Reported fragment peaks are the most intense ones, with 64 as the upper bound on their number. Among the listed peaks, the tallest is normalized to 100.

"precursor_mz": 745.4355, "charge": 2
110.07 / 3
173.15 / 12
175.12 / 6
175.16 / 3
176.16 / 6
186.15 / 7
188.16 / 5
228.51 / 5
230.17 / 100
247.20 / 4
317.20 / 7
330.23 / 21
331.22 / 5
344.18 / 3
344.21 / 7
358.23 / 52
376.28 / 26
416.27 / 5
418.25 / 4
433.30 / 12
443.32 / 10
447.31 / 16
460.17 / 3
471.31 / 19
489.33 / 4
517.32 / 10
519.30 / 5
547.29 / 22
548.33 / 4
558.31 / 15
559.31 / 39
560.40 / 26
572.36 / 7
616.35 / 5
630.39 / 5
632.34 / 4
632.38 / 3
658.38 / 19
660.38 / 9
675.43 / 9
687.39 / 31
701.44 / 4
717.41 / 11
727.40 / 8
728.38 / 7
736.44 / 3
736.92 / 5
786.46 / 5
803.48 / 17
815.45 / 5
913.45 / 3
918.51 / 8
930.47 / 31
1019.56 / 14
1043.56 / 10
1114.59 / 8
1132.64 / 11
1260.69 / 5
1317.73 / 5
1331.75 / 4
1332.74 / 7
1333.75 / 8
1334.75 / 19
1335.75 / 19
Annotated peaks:
ion	m/z
y1 +K[TMT6plex]	376.28
y2 +A	447.31
y3 +L	560.40
y4 +D	675.43
y5 +Q	803.48
y6 +D	918.51
y7 +T	1019.56
y8 +I	1132.64
b1 +[TMT6plex]-Q	358.23
b2 +I	471.31
b3 +T	572.36
b4 +D	687.39
b5 +Q	815.45
b6 +D	930.47
b7 +L	1043.56
b8 +A	1114.59
y5-NH3	786.46
y8-NH3++	558.31
b6-NH3	913.45
a1	330.23
a2	443.32
prec-H2O++	736.44
prec-NH3++	736.92
int TDQD	460.17
whole tag	230.17
Ranking:
1. [TMT6plex]-QITDQDLAK[TMT6plex], probability 99%
PTMs: a TMT 6/10/11-plex tag on the N-terminus and a TMT 6/10/11-plex tag on K9; Molecular formula: C59[13C]8H114N14[15N]2O21; Theoretical neutral mass: 1488.8554 Da; Error: +0.7 ppm; Explained intensity: 59%; Source protein: DNA replication licensing factor MCM4 (MCM4, P30665); Residues: 500-508; Protein's organism: Saccharomyces cerevisiae; Measured neutral mass: 1488.856 Da; Residues the ladder does not order: none

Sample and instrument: Species of origin: Saccharomyces cerevisiae. The study asks which nuclear proteins change in abundance in the earliest stages of replicative aging in budding yeast. Nuclei from young daughter cells (about 0-2 generations) and moderately aged mother cells (about 6-7 generations) from mini-chemostat aging devices were compared by TMT proteomics, with 5 biological replicates per group multiplexed together. Experimental condition: strain: BY4743 (diploid); material: isolated nuclei. Digestion: trypsin. Note that the instrument was Q Exactive.